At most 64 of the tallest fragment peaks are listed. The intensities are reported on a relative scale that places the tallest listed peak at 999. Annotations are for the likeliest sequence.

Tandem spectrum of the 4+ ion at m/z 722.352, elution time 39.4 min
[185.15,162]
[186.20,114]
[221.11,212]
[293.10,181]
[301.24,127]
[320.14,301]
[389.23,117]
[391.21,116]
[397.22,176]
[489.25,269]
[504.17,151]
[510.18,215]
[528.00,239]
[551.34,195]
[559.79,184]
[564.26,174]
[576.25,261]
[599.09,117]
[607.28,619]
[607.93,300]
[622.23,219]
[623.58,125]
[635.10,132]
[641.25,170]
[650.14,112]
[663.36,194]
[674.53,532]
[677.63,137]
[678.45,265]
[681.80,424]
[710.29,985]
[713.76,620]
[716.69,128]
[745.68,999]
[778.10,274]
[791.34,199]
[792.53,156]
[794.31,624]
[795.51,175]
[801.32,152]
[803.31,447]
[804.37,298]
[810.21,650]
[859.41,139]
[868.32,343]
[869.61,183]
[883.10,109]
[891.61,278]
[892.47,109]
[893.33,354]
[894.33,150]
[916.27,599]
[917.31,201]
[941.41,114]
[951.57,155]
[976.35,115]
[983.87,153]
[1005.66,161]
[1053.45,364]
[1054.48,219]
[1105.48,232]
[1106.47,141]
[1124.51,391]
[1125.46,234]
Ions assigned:
| m/z | ion |
|---|---|
| 868.32 | y(7) |
| 1005.66 | y(8) |
| 559.79 | y(9)++ |
| 710.29 | y(13)++ |
| 745.68 | y(14)++ |
| 810.21 | y(15)++ |
| 891.61 | y(16)++ |
| 185.15 | b(2) |
| 564.26 | b(5) |
| 663.36 | b(6) |
| 791.34 | b(7) |
| 976.35 | b(9) |
| 1105.48 | b(10) |
| 941.41 | b(18)++ |
| 641.25 | y(5)-NH3 |
| 1106.47 | b(10) isotope |
Candidates:
1) LATM(+15.99)MVQGQEYEAGGSVIHPLNLHM(+15.99)K	50%
2) LATMM(+15.99)VQGQEYEAGGSVIHPLNLHM(+15.99)K	45%
The peaks do not settle the modification site.
Precursor neutral mass: 2885.379 Da

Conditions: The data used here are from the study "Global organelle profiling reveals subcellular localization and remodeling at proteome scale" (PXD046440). Species listed for the study: Homo sapiens and Human coronavirus OC43. Recorded for this sample: strain: HEK293; material: cells. Digestion enzyme: trypsin. MS instrument: Orbitrap Fusion Lumos | fragmentation: HCD. Fragment masses are of low resolution, good to about 0.5 m/z.